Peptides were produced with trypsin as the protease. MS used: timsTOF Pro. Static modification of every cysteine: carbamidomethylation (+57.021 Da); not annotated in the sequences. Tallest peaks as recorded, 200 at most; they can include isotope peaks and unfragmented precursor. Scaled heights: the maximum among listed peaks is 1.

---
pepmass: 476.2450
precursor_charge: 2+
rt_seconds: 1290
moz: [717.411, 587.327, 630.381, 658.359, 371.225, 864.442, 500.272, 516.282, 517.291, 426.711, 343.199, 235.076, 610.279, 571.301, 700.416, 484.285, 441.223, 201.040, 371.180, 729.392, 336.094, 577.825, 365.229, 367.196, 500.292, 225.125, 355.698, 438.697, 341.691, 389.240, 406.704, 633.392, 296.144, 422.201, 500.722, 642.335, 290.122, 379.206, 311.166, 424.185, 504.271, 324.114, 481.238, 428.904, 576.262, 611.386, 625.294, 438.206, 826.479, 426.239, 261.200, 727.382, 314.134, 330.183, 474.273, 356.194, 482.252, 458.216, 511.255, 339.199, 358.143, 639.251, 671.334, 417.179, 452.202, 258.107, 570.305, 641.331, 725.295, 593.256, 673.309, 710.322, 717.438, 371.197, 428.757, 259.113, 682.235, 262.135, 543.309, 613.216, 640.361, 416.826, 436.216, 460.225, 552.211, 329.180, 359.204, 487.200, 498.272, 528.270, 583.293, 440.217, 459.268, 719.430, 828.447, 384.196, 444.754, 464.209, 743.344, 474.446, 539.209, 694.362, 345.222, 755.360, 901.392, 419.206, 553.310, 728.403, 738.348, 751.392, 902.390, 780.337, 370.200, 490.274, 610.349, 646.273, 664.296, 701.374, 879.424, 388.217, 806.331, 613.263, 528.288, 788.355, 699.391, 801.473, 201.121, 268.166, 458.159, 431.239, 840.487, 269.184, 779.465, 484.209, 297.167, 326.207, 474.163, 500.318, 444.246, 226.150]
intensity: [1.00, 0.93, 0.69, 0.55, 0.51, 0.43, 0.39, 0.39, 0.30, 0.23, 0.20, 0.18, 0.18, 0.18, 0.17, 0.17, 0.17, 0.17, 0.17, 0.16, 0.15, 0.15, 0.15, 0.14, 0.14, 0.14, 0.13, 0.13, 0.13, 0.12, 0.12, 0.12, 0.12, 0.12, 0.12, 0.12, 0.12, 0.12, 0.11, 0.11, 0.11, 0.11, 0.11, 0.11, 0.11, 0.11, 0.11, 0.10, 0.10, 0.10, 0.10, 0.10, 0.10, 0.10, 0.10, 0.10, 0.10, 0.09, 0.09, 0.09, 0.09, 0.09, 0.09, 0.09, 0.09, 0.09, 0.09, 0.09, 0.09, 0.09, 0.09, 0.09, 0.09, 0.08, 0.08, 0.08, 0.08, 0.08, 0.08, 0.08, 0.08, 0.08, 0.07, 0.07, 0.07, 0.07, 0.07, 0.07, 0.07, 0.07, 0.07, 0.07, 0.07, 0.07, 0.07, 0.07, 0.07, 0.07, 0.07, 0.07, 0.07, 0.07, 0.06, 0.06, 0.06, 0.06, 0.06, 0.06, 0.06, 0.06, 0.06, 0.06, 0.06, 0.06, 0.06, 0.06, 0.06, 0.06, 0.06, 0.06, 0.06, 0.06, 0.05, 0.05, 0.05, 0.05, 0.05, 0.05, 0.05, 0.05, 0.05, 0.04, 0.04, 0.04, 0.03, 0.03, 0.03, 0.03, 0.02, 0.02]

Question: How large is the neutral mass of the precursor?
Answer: 950.475 Da. Working: subtract the proton mass 1.00728 from the m/z, then multiply by 2.

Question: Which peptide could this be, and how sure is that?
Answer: SM(ox)SLQELK, 0.95

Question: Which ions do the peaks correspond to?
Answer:
mz,ion
235.076,b2
258.107,b3-CH4SO
329.180,internal SLQ
359.204,y6^2
371.225,y3-H2O
389.240,y3
417.179,b4-H2O
444.246,prec-CH4SO^2
500.272,y4-NH3
630.381,y5
699.391,y6-H2O
717.411,y6
788.355,b7-NH3
864.442,y7

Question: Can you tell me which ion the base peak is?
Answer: For m/z 717.411, the assignment is y6: the last 6 residues (SLQELK), charge 1+.

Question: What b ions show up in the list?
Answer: b2.

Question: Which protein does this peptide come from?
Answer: Transcription termination factor Rho (rho, A0A0H3CG88), residues 59 to 66.